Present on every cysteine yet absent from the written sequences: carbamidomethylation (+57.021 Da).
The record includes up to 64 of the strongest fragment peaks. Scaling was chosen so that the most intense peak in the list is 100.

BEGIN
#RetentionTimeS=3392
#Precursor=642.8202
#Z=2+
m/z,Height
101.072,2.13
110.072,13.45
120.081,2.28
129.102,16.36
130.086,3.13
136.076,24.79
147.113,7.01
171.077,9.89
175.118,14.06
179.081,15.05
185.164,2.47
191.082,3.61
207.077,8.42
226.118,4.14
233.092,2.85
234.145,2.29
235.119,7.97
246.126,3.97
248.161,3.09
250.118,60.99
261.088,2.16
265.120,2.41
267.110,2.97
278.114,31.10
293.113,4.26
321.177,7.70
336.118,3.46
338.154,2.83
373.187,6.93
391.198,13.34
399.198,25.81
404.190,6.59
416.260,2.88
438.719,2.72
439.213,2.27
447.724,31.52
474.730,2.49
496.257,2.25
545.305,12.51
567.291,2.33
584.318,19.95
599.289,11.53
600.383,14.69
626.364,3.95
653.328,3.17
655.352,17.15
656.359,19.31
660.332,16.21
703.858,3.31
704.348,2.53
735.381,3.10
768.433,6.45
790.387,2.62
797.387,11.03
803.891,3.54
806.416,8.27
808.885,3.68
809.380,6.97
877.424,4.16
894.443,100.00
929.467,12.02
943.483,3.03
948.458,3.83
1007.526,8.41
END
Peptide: NYLPHDEQLR - 99%
Elemental formula: C56H85N17O18; Matched intensity: 59%; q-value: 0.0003; Order not shown by the fragments: N1-Y2, Q8-L9
Peak assignments: 101.072 = imm Q | 110.072 = imm H | 136.076 = imm Y | 175.118 = y1 | 235.119 = internal PH | 250.118 = a2 | 261.088 = b2-NH3 | 278.114 = b2 | 373.187 = b3-H2O | 391.198 = b3 | 399.198 = y6++ | 416.260 = y3 | 438.719 = y7-H2O++ | 439.213 = y7-NH3++ | 447.724 = y7++ | 545.305 = y4 | 660.332 = y5 | 797.387 = y6 | 877.424 = y7-NH3 | 894.443 = y7 | 1007.526 = y8

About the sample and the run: Digest: trypsin. Mass spectrometer: Q Exactive.